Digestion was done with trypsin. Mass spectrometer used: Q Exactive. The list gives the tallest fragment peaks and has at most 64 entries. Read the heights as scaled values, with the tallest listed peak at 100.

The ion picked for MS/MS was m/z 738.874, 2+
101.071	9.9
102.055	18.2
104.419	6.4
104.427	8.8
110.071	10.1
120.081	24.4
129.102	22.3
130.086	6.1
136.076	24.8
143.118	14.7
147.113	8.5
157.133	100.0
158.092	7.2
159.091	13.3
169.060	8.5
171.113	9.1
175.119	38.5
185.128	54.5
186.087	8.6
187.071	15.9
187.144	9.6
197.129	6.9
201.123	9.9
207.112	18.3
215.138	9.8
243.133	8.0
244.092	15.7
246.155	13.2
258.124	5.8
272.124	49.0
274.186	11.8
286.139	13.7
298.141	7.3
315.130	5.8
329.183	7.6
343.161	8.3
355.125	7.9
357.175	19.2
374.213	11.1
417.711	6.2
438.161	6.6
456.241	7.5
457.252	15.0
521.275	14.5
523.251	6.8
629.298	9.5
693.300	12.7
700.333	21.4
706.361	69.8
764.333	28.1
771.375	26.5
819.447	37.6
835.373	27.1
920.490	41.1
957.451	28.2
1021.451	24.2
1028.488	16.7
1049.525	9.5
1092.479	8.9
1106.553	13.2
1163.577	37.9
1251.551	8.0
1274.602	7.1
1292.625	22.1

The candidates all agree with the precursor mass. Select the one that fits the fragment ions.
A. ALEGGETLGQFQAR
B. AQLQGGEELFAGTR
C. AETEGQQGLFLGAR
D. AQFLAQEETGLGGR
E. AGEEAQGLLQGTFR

Which one? A, ALEGGETLGQFQAR. A count of matched b and y ions gives 13 for A, 1 for B, 2 for C, 1 for D and 1 for E.

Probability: 0.99
Ions assigned: 101.071 imm(Q), 102.055 imm(E), 120.081 imm(F), 143.118 internal LG-CO, 157.133 a2, 158.092 y1-NH3, 169.060 internal EG-H2O, 171.113 internal LG, 175.119 y1, 185.128 b2, 186.087 internal GQ, 187.071 internal EG, 187.144 internal TL-CO, 197.129 internal TL-H2O, 215.138 internal TL, 243.133 internal LE, 244.092 internal EGG, 246.155 y2, 357.175 internal LEGG, 374.213 y3, 521.275 y4, 706.361 y6, 771.375 b8, 819.447 y7, 920.490 y8, 1049.525 y9, 1106.553 y10, 1163.577 y11, 1274.602 y12-H2O, 1292.625 y12
Looks chimeric with: VGDLAWAAGDM[Oxidation]QAR/2 at m/z 738.84, with 272.124 b3, 456.241 b5, 693.300 y6, 764.333 y7, 835.373 y8, 1021.451 y9, 1092.479 y10